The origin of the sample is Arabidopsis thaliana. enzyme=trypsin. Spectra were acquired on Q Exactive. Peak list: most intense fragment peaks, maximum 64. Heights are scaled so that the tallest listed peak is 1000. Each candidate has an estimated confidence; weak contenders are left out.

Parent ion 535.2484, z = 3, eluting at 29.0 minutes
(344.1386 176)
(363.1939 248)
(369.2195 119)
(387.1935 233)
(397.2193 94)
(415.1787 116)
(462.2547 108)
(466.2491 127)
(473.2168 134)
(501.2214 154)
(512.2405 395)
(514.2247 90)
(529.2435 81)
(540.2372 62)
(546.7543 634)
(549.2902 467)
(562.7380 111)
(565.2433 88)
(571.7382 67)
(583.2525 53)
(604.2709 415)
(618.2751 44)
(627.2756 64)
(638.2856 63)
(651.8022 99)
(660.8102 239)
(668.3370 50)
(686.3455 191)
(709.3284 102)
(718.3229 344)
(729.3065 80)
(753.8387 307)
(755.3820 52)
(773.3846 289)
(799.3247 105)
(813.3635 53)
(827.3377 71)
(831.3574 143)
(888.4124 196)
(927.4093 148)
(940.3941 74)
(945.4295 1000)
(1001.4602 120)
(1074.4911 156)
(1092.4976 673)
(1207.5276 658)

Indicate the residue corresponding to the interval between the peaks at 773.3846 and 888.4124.
For a gap of 115.0278, the match is aspartate (D), with residue mass 115.0269.

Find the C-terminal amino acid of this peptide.
Lysine (K).

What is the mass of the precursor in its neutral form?
The value is 1602.723 Da, the product of (m/z − 1.00728) and 3.

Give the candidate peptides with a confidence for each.
1) PADLDFGDSHSVTDK 99%

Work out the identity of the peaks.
{"363.1939": "y3", "462.2547": "y4", "549.2902": "y5", "686.3455": "y6", "773.3846": "y7", "387.1935": "y7²⁺", "888.4124": "y8", "945.4295": "y9", "473.2168": "y9²⁺", "1092.4976": "y10", "546.7543": "y10²⁺", "1207.5276": "y11", "604.2709": "y11²⁺", "660.8102": "y12²⁺", "718.3229": "y13²⁺", "753.8387": "y14²⁺", "512.2405": "b5", "831.3574": "b8", "571.7382": "b11²⁺", "729.3065": "b14²⁺", "668.3370": "y6-H2O", "755.3820": "y7-H2O", "927.4093": "y9-H2O", "1074.4911": "y10-H2O", "651.8022": "y12-H2O²⁺", "709.3284": "y13-H2O²⁺", "562.7380": "b11-H2O²⁺", "529.2435": "precursor-H2O³⁺"}

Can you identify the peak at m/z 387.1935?
m/z 387.1935 is due to y7²⁺, that is, the last 7 residues (SHSVTDK), charge 2+.

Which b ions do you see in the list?
b5, b8, b11 and b14.